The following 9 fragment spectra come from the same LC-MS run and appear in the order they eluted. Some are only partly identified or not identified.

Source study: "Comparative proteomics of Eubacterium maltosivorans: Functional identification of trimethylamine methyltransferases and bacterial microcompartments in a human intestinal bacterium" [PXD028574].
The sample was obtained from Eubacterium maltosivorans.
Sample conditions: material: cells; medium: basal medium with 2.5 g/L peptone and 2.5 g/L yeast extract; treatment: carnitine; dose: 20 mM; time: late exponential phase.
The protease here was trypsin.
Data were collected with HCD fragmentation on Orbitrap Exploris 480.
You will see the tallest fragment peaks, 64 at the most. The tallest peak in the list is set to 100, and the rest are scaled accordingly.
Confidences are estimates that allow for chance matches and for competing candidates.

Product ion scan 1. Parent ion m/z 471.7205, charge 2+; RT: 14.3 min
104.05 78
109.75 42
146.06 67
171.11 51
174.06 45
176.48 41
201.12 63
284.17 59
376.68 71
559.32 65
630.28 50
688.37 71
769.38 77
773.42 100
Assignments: {"immonium M": 104.05, "y6": 769.38, "y6-NH3^2": 376.68, "a1": 146.06, "y2": 284.17, "b1": 174.06}
Plausible peptides:
* (ac)-MQELDHK (confidence 75%)

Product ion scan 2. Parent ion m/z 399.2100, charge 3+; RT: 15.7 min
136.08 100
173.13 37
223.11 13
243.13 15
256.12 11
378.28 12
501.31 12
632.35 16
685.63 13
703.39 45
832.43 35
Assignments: {"immonium Y": 136.08, "y6": 703.39, "y7": 832.43, "y5": 632.35, "int IE": 243.13, "a2": 223.11, "y4": 501.31}
Plausible peptides:
* YSIEAMTRPK (confidence 90%)

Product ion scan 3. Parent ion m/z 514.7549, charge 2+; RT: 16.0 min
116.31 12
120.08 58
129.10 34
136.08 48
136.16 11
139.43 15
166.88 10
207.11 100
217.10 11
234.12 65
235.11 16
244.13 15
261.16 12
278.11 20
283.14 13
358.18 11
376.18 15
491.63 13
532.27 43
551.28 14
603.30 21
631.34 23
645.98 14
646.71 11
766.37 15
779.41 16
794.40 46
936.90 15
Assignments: {"a2": 207.11, "immonium F": 120.08, "immonium Y": 136.08, "y7": 794.40, "y5": 532.27, "y1-H2O": 129.10, "y6": 631.34, "b2": 235.11, "b2-H2O": 217.10}
Plausible peptides:
* SFYVGDNVK (confidence 90%)

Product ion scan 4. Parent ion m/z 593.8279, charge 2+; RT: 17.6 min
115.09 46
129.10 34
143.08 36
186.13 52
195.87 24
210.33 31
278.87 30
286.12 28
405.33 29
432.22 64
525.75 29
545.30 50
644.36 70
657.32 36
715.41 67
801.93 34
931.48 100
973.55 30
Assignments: {"y10": 931.48, "y7": 644.36, "y8": 715.41, "y5": 432.22, "y6": 545.30, "a2": 115.09, "b2": 143.08, "y1-H2O": 129.10}
Plausible peptides:
* AAIDTAVLGNGGK (confidence 90%)

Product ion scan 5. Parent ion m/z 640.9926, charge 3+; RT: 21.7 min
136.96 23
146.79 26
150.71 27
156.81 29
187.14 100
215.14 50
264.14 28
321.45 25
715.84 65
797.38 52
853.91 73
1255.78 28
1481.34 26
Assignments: {"a2": 187.14, "y15^2": 853.91, "y13^2": 715.84, "y14^2": 797.38, "b2": 215.14}
Plausible peptides:
* TILYGNGDQEGIDRLEK (confidence 60%)

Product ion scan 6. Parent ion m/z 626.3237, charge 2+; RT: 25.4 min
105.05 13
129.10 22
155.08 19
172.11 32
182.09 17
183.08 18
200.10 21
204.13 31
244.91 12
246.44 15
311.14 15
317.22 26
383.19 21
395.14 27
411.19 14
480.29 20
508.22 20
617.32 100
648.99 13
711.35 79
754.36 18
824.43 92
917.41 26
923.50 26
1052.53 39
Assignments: {"parent-H2O^2": 617.32, "y7": 824.43, "y6": 711.35, "y9": 1052.53, "a2": 172.11, "y2": 204.13, "int CQY": 395.14, "b8-H2O": 917.41, "y3": 317.22, "y8": 923.50, "y1-H2O": 129.10, "b2": 200.10, "y4": 480.29, "b7-H2O": 754.36, "b2-NH3": 183.08, "b2-H2O": 182.09, "b3-H2O": 311.14, "b4-NH3": 411.19}
Plausible peptides:
* QAEVICQYLGK (confidence 99%)

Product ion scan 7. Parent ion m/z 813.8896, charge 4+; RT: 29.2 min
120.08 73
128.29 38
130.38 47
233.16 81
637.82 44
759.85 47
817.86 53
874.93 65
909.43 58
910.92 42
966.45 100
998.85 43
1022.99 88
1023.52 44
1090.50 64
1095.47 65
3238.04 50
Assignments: {"y16^2": 966.45, "y17^2": 1022.99, "immonium F": 120.08, "b9": 1095.47, "y15^2": 909.43, "y12^2": 759.85, "y10^2": 637.82}
Plausible peptides:
* METNEKTNFIINAIDEDNKNHVYTNER (confidence 60%)

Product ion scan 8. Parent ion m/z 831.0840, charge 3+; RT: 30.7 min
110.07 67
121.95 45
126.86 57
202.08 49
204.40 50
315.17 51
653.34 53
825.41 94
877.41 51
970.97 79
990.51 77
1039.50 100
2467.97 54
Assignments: {"y20^2": 1039.50, "parent-NH3^3": 825.41, "y19^2": 970.97, "y9": 990.51, "immonium H": 110.07, "b3": 315.17, "y8": 877.41, "b2": 202.08}
Plausible peptides:
* NSIVHTGAVIEDGAHLENCIVGSR (confidence 90%)

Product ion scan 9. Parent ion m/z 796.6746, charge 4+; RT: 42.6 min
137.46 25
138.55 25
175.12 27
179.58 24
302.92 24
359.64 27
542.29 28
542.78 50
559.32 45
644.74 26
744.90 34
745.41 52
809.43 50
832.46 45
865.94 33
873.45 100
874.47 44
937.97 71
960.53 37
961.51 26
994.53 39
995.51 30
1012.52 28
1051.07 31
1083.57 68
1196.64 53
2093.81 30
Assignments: {"y16^2": 873.45, "y17^2": 937.97, "b10": 1083.57, "b11": 1196.64, "y7": 745.41, "y15^2": 809.43, "y5": 559.32, "y8": 832.46, "y18^2": 994.53, "y14^2": 744.90, "y19^2": 1051.07, "b9-NH3": 995.51, "b9": 1012.52, "b10^2": 542.29, "y1": 175.12}
Plausible peptides:
* ILEKANEDVALIEQETAEKVQSSVAAIER (confidence 90%)